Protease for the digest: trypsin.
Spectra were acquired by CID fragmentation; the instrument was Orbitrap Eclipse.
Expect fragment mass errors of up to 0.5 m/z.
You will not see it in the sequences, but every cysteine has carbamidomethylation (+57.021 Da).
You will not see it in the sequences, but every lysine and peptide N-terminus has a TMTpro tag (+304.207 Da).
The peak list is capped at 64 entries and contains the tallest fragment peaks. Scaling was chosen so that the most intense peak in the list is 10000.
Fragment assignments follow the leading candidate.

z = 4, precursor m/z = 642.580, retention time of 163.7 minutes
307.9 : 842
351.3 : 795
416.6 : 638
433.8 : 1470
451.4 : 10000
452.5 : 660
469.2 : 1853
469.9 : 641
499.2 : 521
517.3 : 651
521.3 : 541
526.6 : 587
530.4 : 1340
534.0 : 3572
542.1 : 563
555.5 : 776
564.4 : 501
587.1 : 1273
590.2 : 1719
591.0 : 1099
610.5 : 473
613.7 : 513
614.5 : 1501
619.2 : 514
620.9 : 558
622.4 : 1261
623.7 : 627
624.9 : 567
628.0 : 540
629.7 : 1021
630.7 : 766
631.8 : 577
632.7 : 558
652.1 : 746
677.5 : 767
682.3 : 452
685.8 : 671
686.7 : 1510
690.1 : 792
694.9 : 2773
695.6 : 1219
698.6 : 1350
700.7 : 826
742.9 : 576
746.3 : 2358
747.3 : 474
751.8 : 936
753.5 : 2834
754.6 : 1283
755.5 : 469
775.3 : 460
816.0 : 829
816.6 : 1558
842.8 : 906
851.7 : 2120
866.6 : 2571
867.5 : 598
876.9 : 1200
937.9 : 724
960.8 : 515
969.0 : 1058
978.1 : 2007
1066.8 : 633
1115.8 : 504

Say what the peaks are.
- y2++, 307.9
- b5++, 433.8
- y1+, 451.4
- y6++, 530.4
- b7++, 534.0
- y7++, 587.1
- y2+, 614.5
- y9++, 694.9
- b10++, 698.6
- y10++, 751.8
- b4+, 753.5
- b4+ 13C, 754.6
- y11++, 816.0
- y4+, 816.6
- y12-H2O++, 842.8
- y12++, 851.7
- b5+, 866.6
- b13++, 876.9
- b7+, 1066.8

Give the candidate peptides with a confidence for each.
- FDDAIAELDTLNEDSYK: almost certain

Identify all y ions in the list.
y1, y2, y4, y6, y7, y9, y10, y11 and y12.

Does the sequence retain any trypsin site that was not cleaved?
No site was missed.

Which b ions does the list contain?
b4, b5, b7, b10 and b13.